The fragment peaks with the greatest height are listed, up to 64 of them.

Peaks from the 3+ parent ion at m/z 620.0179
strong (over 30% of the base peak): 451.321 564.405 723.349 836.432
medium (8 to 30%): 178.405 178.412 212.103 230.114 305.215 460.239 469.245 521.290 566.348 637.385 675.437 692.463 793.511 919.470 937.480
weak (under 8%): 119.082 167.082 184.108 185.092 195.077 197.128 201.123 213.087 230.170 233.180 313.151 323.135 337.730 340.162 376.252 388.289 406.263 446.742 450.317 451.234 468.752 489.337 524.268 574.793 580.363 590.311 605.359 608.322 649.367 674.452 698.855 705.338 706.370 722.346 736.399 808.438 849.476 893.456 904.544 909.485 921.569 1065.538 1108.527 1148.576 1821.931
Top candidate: [TMTpro]-TDSDLTQTQLK[TMTpro], 99%
Mods: a TMTpro tag on the N-terminus and a TMTpro tag on K11
Formula: C67[13C]14H138N16[15N]4O28
Intensity explained: 70%
Backbone bonds with an ion: 10 of 10
Source protein: Protein angel homolog 2 (ANGEL2, Q5VTE6)
Protein's organism: Homo sapiens
Neutral mass: 1857.032 Da
Marked peaks:
  212.103 internal TQ-H2O
  230.114 internal TQ
  305.215 intact tag
  406.263 b1
  451.321 y1
  521.290 b2
  564.405 y2
  590.311 b3-H2O
  608.322 b3
  674.452 y3-H2O
  675.437 y3-NH3
  692.463 y3
  705.338 b4-H2O
  723.349 b4
  793.511 y4
  808.438 a5
  836.432 b5
  904.544 y5-NH3
  909.485 a6
  919.470 b6-H2O
  921.569 y5
  937.480 b6
  1065.538 b7
  1148.576 b8-H2O

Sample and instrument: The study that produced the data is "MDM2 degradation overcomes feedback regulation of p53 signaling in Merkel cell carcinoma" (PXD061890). Sample from Homo sapiens. Enzyme used for proteolysis: trypsin. Instrument: Orbitrap Fusion Lumos (fragmentation by HCD).